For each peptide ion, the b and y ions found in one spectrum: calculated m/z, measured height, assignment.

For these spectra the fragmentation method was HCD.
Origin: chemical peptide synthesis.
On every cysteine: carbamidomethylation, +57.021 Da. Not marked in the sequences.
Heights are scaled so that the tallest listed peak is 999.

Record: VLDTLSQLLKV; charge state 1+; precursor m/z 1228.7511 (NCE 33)
213.160	320	b(2)
246.181	420	y(2)
328.187	320	b(3)
359.265	180	y(3)
429.234	999	b(4)
472.349	200	y(4)
542.318	819	b(5)
600.408	220	y(5)
629.350	320	b(6)
687.440	410	y(6)
757.409	959	b(7)
870.493	999	b(8)
901.572	280	y(8)
983.577	150	b(9)
1129.683	250	y(10)

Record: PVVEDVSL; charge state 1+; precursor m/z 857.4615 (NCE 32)
197.128	669	b(2)
219.134	70	y(2)
296.197	410	b(3)
318.202	10	y(3)
425.239	280	b(4)
540.266	999	b(5)
562.272	10	y(5)
639.335	170	b(6)
661.340	10	y(6)
726.367	70	b(7)

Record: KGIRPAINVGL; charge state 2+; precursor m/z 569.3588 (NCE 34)
132.102	200	y(1)
186.124	200	b(2)
189.123	380	y(2)
288.192	80	y(3)
299.208	10	b(3)
312.203	30	b(6)++
368.745	110	b(7)++
402.235	10	y(4)
425.767	999	b(8)++
455.309	110	b(4)
475.301	220	b(9)++
503.811	110	b(10)++
623.399	60	b(6)
736.483	170	b(7)
839.510	20	y(8)
850.526	539	b(8)
949.594	80	b(9)
1006.616	70	b(10)
1009.615	70	y(10)

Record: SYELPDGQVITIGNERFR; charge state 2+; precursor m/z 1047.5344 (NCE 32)
175.119	70	y(1)
251.103	190	b(2)
322.187	40	y(2)
380.145	270	b(3)
478.288	60	y(3)
493.229	30	b(4)
602.844	10	y(10)++
607.331	10	y(4)
666.873	10	y(11)++
695.383	999	y(12)++
778.395	30	y(6)
801.423	140	y(14)++
857.965	150	y(15)++
890.389	10	b(8)
891.480	20	y(7)
922.487	30	y(16)++
989.457	10	b(9)
992.527	30	y(8)
1105.611	30	y(9)
1204.680	10	y(10)
1389.760	10	y(12)
1601.839	20	y(14)

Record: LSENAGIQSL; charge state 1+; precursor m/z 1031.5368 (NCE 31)
132.102	136	y(1)
201.123	185	b(2)
330.166	308	b(3)
347.193	493	y(3)
444.209	210	b(4)
515.246	617	b(5)
572.267	999	b(6)
588.335	148	y(6)
685.352	419	b(7)
813.410	185	b(8)

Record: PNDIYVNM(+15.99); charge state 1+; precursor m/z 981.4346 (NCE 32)
166.053	70	y(1)
212.103	130	b(2)
280.096	240	y(2)
327.130	999	b(3)
379.165	60	y(3)
440.214	420	b(4)
542.228	40	y(4)
603.277	310	b(5)
702.346	70	b(6)

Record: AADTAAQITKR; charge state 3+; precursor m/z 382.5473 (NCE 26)
143.081	148	b(2)
175.119	333	y(1)
258.108	481	b(3)
303.214	111	y(2)
323.206	111	y(5)++
358.724	370	y(6)++
394.243	999	y(7)++
404.262	518	y(3)
502.280	111	y(9)++
517.346	629	y(4)
537.799	37	y(10)++
645.404	666	y(5)
716.441	444	y(6)
787.478	259	y(7)

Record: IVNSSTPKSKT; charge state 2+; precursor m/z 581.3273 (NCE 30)
120.066	170	y(1)
213.160	500	b(2)
327.203	170	b(3)
335.193	70	y(3)
475.251	310	y(9)++
524.785	300	y(10)++
560.340	330	y(5)
661.388	160	y(6)
748.420	180	y(7)
835.452	230	y(8)
949.495	999	y(9)
1048.563	100	y(10)

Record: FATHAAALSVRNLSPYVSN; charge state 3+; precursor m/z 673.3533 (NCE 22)
133.061	330	y(1)
219.113	30	b(2)
220.093	789	y(2)
319.161	120	y(3)
320.160	10	b(3)
435.727	90	b(9)++
457.219	10	b(4)
482.225	40	y(4)
485.261	110	b(10)++
528.257	30	b(5)
563.312	230	b(11)++
579.277	210	y(5)
599.294	60	b(6)
620.333	50	b(12)++
666.309	50	y(6)
670.331	30	b(7)
676.875	260	b(13)++
720.391	929	b(14)++
768.918	60	b(15)++
783.415	70	b(8)
850.449	999	b(16)++
870.447	90	b(9)
899.984	869	b(17)++
900.474	699	y(17)++
943.500	270	b(18)++
969.515	120	b(10)
1148.606	10	y(10)
1352.743	10	b(13)
1439.775	40	b(14)